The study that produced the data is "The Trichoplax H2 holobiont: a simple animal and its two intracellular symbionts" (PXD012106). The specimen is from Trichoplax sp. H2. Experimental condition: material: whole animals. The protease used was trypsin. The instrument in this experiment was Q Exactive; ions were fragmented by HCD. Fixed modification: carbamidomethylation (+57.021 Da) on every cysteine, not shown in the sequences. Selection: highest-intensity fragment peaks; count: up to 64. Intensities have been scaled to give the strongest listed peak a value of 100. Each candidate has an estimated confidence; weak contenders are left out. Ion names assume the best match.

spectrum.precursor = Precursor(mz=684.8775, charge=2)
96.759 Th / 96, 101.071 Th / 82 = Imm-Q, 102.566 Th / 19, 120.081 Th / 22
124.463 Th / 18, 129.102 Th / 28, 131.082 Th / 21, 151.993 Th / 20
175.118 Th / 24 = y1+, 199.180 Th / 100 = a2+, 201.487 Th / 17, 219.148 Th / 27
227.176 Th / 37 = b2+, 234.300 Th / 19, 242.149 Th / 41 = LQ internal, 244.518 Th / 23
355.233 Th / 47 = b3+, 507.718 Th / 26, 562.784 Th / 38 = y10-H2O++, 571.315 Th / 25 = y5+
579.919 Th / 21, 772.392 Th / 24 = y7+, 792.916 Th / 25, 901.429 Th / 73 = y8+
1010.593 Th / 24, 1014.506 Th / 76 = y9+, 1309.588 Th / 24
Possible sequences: {"ILQLENSPLADR": "high"}
Calculated mass: 1367.7409 Da
Bond coverage: 6 of 11
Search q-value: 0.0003
Source protein: OCIA domain-containing protein (TRIADDRAFT_51675, B3RKG8)
Residues: 102-113
Measured neutral mass: 1367.740 Da
Residues the ladder does not order: N6-S7, P8-D11